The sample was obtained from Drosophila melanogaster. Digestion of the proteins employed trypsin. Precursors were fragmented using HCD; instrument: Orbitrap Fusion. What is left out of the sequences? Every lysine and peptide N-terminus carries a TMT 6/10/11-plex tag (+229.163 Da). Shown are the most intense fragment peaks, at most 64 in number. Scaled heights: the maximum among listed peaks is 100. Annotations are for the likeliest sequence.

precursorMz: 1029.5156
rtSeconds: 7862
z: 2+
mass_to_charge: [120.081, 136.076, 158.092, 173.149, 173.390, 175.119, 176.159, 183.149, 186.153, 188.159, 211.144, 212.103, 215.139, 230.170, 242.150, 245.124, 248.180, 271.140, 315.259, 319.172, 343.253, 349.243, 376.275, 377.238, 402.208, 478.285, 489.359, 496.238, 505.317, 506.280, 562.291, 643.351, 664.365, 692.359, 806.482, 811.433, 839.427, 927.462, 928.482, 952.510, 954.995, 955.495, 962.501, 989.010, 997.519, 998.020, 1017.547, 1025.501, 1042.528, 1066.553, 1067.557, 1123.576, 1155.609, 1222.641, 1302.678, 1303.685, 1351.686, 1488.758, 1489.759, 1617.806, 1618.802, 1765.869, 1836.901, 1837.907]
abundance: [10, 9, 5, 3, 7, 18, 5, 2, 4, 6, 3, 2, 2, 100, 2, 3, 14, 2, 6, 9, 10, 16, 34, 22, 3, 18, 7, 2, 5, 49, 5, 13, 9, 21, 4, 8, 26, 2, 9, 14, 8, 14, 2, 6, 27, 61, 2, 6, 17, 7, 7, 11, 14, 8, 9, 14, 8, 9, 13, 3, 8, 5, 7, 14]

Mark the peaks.
175.12 (y1 +R), 319.17 (y3 +GS), 377.24 (b1 +F), 506.28 (b2 +E), 692.36 (b3 +W), 839.43 (b4 +F), 952.51 (b5 +I), 1066.55 (b6 +N), 1123.58 (b7 +G), 1222.64 (b8 +V), 1351.69 (b9 +E), 158.09 (y1-NH3), 245.12 (y2-NH3), 402.21 (y4-CH4SO), 643.35 (y6-CH4SO), 928.48 (y9-CH4SO), 1042.53 (y10-CH4SO), 1155.61 (y11-CH4SO), 1302.68 (y12-CH4SO), 1488.76 (y13-CH4SO), 1617.81 (y14-CH4SO), 349.24 (a1), 478.29 (a2), 664.37 (a3), 811.43 (a4), 997.52 (prec-CH4SO++), 271.14 (int NGV), 120.08 (immonium F), 230.17 (tag ion), 998.02 (prec-CH4SO++ iso1), 1067.56 (b6 iso1), 1303.69 (y12-CH4SO iso1), 1489.76 (y13-CH4SO iso1)

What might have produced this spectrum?
FEWFINGVELQM(ox)GSR [firm]

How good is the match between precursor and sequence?
Theoretical m/z 1029.5194; mass error -3.7 ppm.

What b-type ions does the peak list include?
b1, b2, b3, b4, b5, b6, b7, b8 and b9.

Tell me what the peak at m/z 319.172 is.
The m/z 319.172 peak is y3, meaning the last 3 residues (GSR), charge 1+.